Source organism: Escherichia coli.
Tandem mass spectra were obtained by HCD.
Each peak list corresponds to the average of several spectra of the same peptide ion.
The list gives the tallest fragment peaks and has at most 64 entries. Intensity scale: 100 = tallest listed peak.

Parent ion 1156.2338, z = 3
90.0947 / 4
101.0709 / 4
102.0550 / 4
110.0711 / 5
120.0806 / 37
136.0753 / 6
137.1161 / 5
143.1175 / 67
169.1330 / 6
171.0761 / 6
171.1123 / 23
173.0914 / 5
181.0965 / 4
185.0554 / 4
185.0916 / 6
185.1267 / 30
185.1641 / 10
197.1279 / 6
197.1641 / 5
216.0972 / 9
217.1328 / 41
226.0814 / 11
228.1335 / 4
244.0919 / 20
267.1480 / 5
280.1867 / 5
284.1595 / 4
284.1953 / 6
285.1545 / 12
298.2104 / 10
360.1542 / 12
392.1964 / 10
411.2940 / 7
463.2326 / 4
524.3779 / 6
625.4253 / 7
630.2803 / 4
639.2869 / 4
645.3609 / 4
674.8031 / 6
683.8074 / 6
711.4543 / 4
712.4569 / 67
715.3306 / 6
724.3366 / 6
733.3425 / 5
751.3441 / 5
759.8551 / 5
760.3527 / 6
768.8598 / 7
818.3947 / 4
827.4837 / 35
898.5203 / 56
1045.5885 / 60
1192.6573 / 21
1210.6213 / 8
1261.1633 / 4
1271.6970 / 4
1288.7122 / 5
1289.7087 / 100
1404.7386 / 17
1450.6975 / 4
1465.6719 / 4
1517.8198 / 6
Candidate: GINESDMVLMPDAST[+114.0429]AVIDPFFADSTLIIR[+114.0429] - 45%; alternatively VTVSLWQGETQVASGTAPFGGEIIDERGGYADR - 15%; alternatively other - 40%
The evidence is split between these peptides.
Fragment assignments under the best match: {"b2": 171.11, "b3": 285.15, "y5-H2O": 711.45, "y5-NH3": 712.46, "b3-H2O": 267.15, "a2": 143.12, "internal-AVI": 284.20, "internal-DPF": 360.15, "internal-PFF": 392.20, "internal-PFFA": 463.23, "imm. E": 102.06, "imm. F": 120.08}